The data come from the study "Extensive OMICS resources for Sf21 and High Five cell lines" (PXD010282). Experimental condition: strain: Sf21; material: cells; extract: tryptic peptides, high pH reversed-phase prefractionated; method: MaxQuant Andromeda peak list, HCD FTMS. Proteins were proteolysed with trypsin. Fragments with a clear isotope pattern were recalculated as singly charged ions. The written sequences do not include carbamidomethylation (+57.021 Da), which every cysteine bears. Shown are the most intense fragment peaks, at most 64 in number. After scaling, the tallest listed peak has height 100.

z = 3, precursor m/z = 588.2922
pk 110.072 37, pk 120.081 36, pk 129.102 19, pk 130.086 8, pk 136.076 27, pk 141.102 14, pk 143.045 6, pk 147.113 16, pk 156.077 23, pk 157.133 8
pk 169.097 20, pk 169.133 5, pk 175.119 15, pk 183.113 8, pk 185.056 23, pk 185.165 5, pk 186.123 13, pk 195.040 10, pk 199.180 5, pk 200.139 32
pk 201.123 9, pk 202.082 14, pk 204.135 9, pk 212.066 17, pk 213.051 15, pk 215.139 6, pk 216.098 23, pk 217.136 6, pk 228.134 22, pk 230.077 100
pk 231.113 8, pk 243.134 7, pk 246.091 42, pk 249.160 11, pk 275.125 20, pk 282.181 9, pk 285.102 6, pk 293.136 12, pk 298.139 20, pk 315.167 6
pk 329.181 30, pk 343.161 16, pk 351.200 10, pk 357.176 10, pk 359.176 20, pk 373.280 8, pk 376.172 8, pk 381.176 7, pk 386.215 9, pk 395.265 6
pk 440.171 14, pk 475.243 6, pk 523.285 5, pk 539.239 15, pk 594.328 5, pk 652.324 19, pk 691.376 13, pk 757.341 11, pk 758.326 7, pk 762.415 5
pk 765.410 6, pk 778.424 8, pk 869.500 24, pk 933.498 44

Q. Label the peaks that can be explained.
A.
y1 +H 156.077
y2 +H 293.136
y3 +M[Oxidation] 440.171
y4 +V 539.239
y5 +L 652.324
y6 +I 765.410
y8 +PA 933.498
b2 +DN 230.077
b3 +I 343.161
y2-18 275.125
y3-64 376.172
y4-64 475.243
y8-64 869.500
b2-18 212.066
b2-17 213.051
a2 202.082
a3 315.167
internal PAI 282.181
internal EPA 298.139
internal NIE 357.176
internal NIM 359.176
internal PAIL 395.265
Imm-H 110.072

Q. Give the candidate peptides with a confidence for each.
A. DNIMNIEPAILVM[Oxidation]HH [confident, 99%]

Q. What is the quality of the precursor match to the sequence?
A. From the calculated m/z, 588.2920, an error of +0.3 ppm follows.

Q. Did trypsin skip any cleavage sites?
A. Count: 0.

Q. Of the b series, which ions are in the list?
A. b2 and b3.

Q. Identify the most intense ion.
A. m/z 230.077 represents b2, namely the first 2 residues (DN), charge 1+.